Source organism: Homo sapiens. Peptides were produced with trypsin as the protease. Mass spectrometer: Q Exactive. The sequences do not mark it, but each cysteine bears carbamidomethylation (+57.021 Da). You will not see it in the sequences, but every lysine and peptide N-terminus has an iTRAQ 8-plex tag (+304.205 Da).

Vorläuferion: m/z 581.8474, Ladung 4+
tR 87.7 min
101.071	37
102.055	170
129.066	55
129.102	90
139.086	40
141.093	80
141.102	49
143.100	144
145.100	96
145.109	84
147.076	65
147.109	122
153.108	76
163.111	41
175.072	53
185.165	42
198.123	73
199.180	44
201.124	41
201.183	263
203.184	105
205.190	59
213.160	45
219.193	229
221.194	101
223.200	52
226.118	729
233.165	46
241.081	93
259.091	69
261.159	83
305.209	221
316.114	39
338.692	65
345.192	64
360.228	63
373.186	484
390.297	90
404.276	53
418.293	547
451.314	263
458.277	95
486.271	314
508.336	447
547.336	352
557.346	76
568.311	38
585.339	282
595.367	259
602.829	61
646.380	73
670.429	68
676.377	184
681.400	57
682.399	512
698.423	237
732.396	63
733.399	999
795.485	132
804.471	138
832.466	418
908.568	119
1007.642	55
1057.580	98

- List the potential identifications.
  IEEGVPQFLVLISSGK, firm, 99%

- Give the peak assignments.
  y1 451.314, y2 508.336, y3 595.367, y4 682.399, y5 795.485, y6 908.568, y7 1007.642, y10²⁺ 698.423, b1 418.293, b2 547.336, b3 676.377, b4 733.399, b5 832.466, b7 1057.580, a1 390.297, a5 804.471, SS-CO internal 147.076, SS internal 175.072, LV-CO internal 185.165, PQ-CO internal 198.123, IS internal 201.124, LV internal 213.160, PQ internal 226.118, FL-CO internal 233.165, EE-H2O internal 241.081, EE internal 259.091, FL internal 261.159, EEG internal 316.114, FLV internal 360.228, PQF internal 373.186, PQFL internal 486.271, PQFLV internal 585.339, Q immonium 101.071, E immonium 102.055, tag ion 305.209

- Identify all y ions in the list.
  y1, y2, y3, y4, y5, y6, y7 and y10.